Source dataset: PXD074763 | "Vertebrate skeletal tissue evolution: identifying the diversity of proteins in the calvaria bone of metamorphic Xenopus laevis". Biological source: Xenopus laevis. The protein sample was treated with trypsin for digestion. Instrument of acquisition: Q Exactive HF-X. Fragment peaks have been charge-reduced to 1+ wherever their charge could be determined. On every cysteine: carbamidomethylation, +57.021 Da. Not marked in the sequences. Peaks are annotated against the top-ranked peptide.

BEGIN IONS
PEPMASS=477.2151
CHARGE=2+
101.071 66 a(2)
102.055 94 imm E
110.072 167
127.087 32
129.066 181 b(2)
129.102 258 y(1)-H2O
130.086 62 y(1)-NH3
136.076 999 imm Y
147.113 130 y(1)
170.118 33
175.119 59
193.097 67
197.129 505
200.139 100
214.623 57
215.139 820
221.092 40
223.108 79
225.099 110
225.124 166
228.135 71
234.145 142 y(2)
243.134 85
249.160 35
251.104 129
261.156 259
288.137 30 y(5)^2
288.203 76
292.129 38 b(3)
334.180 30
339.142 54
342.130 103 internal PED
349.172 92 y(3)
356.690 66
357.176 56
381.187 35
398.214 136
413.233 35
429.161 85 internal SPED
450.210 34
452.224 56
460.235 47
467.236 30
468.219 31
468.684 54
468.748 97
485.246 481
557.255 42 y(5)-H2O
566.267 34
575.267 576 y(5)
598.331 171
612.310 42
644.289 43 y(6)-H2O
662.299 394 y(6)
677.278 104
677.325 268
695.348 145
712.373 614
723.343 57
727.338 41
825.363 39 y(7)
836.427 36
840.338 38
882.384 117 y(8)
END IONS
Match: AGYSPEDSK
Est. probability: 0.99
Close rivals: nothing close
Elemental formula: C40H60N10O17; Error: +1.9 ppm; Matched intensity: 38%; Termini: one end was not made by the enzyme